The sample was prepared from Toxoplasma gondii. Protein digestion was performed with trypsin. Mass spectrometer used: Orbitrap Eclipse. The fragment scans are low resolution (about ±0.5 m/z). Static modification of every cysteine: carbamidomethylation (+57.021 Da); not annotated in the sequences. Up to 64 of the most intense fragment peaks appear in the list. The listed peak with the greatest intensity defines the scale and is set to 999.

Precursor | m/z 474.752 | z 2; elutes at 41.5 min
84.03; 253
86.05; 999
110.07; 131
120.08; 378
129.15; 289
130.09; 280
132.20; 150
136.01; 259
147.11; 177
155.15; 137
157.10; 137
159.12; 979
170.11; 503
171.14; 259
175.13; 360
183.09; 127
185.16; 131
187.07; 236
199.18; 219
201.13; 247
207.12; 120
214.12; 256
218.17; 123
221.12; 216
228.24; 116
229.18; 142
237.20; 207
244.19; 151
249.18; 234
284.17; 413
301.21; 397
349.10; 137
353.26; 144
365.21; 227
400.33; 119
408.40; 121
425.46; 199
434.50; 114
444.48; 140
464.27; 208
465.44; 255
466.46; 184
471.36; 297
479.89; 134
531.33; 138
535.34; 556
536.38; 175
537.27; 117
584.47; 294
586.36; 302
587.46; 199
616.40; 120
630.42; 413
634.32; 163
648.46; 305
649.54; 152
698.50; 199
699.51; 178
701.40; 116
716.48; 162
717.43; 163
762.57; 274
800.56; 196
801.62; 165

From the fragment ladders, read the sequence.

Precursor (2+) at m/z 474.752: neutral mass 947.489 Da.

y series read C-terminus first; origin at water plus a proton (19.018):
y1 147.11: +128.09 = K/Q
y2 218.17: +71.06 = A
y3 365.21: +147.04 = a mass that would fit F, or M(+15.99)
y4 464.27: +99.06 = V
y5 535.34: +71.07 = A
y6 648.46: +113.12 = L/I
y7 762.57: +114.11 = N
Mass difference, last y ion to MH+: 185.93 = W

Reading the b ions from the N-terminus, with a proton (1.007) as the start:
b2 301.21: +300.20 = a mass that would fit H + Y, or N + W
b 584.47: +283.26 = a mass that would fit P + W
Mass difference, last b ion to MH+ minus H2O: 346.02 = a mass that would fit C(+57.02) + W

That gives WNLAV<gap 147.04>A(K/Q); these steps do not settle the rest. Read L as L or I.

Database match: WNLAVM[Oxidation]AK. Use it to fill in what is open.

- M[Oxidation]: calculated 147.035, observed 147.04
The whole peptide comes to 947.490 Da, against 947.489 measured.

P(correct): 99%
Assigned peaks: 86.05 Imm-L/I, 535.34 y5, 284.17 b2-NH3, 301.21 b2, 648.46 y6, 584.47 b5, 129.15 y1-H2O, 762.57 y7, 365.21 y3, 464.27 y4, 147.11 y1, 536.38 y5 iso1, 649.54 y6 iso1, 218.17 y2